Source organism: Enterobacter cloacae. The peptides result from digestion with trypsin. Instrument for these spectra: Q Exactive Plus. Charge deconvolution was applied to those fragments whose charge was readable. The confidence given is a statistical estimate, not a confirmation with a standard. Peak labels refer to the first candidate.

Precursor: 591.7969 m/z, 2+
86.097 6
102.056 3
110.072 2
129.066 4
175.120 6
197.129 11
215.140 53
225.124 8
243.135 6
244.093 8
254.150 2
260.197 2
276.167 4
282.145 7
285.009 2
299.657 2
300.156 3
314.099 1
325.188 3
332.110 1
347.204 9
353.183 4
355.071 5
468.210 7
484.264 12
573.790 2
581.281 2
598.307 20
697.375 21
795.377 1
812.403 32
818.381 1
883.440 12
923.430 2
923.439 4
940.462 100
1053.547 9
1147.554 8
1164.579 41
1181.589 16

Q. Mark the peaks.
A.
175.120 → y1 +R
276.167 → y2 +T
347.204 → y3 +A
484.264 → y4 +H
598.307 → y5 +N
299.657 → y5++
697.375 → y6 +V
812.403 → y7 +D
883.440 → y8 +A
940.462 → y9 +G
1053.547 → y10 +I
243.135 → b2 +EI
300.156 → b3 +G
581.281 → y5-NH3
795.377 → y7-NH3
923.430 → y9-NH3
225.124 → b2-H2O
282.145 → b3-H2O
353.183 → b4-H2O
468.210 → b5-H2O
818.381 → b8-H2O
102.056 → a1
215.140 → a2
129.066 → internal GA
244.093 → internal GAD
86.097 → immonium L/I
110.072 → immonium H

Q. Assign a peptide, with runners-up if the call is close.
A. EIGADVNHATR - 0.99